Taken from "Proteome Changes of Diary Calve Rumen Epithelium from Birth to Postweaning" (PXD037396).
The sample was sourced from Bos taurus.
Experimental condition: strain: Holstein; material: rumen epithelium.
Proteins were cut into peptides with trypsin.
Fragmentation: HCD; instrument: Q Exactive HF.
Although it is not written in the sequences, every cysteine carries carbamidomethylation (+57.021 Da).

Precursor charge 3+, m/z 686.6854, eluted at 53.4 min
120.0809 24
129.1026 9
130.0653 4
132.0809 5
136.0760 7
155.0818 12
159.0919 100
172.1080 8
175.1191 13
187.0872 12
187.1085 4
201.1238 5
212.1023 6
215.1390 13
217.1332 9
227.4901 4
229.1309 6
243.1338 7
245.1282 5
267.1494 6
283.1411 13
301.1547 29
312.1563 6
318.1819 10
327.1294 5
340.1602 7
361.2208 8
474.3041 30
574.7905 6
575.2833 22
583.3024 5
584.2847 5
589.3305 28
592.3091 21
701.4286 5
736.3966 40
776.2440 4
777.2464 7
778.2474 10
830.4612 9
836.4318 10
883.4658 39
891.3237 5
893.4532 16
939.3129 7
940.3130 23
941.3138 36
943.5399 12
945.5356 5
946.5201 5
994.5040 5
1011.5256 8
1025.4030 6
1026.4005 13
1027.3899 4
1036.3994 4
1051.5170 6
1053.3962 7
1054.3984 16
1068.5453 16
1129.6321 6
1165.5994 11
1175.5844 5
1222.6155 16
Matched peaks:
| m/z | ion |
|---|---|
| 175.1191 | y1 |
| 361.2208 | y3 |
| 474.3041 | y4 |
| 589.3305 | y5 |
| 736.3966 | y6 |
| 883.4658 | y7 |
| 1011.5256 | y8 |
| 1068.5453 | y9 |
| 1165.5994 | y10 |
| 583.3024 | y10++ |
| 1222.6155 | y11 |
| 592.3091 | b5 |
| 836.4318 | b7 |
| 893.4532 | b8 |
| 1175.5844 | b11 |
| 172.1080 | y3-H2O++ |
| 994.5040 | y8-NH3 |
| 1051.5170 | y9-NH3 |
| 574.7905 | y10-NH3++ |
| 575.2833 | b5-NH3 |
| 155.0818 | int(GP) |
| 187.1085 | int(VS) |
| 201.1238 | int(LS) |
| 212.1023 | int(NP) |
| 217.1332 | int(PF-CO) |
| 245.1282 | int(PF) |
| 283.1411 | int(PGQ) |
| 340.1602 | int(GPGQ) |
| 584.2847 | int(PFGPGQ) |
| 120.0809 | imm. F |
| 136.0760 | imm. Y |
Top candidate: KVSYNPFGPGQFFDLSVR, almost certain, 99%
Modified residues: none | Theoretical neutral mass: 2057.0371 Da | Precursor error: -1.3 ppm | Intensity explained: 50% | Cleavages seen: 11 of 17 | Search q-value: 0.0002 | Neutral mass: 2057.034 Da | Order not fixed by the main ion series: K1-N5, P6-F7, S16-V17